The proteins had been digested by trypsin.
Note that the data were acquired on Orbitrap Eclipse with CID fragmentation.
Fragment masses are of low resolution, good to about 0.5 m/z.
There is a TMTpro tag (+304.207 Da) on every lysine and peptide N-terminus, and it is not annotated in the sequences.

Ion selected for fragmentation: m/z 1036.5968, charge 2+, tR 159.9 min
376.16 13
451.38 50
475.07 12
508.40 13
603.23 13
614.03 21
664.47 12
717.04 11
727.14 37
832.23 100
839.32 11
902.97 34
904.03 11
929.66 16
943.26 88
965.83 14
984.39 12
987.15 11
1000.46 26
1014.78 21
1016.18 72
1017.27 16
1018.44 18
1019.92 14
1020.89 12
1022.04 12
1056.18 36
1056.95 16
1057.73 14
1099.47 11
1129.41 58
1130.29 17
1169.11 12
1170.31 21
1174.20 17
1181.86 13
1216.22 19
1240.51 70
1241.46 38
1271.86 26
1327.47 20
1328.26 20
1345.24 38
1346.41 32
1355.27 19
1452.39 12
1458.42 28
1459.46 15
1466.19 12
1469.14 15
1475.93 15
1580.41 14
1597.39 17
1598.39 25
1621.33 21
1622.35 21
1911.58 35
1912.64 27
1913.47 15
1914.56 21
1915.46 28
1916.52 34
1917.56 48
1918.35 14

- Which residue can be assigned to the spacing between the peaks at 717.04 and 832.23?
  It works out to 115.19, which fits aspartate (D) (residue mass 115.03).

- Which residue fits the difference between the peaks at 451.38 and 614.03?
  A gap of 162.65 fits tyrosine (Y), residue mass 163.06.

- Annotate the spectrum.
  451.38: y1+
614.03: y2+
727.14: y3+
943.26: y5+
1056.18: y6+
1240.51: y8+
1597.39: y11+
376.16: b1+
475.07: b2+
603.23: b3+
717.04: b4+
832.23: b5+
1016.18: b7+
1129.41: b8+
1216.22: b9+
1345.24: b10+
1458.42: b11+
839.32: y4-NH3+
1327.47: b10-H2O+
1017.27: b7+ 13C
1130.29: b8+ 13C
1241.46: y8+ 13C
1346.41: b10+ 13C
1459.46: b11+ 13C

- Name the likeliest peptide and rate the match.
  AVQNDAILSELYK
Match probability: 99%

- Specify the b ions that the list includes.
  b1, b2, b3, b4, b5, b7, b8, b9, b10 and b11.

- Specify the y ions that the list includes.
  y1, y2, y3, y5, y6, y8 and y11.

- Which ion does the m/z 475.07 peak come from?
  The m/z 475.07 peak is b2+, meaning the first 2 residues (AV), charge 1+.

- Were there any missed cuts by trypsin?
  No, none.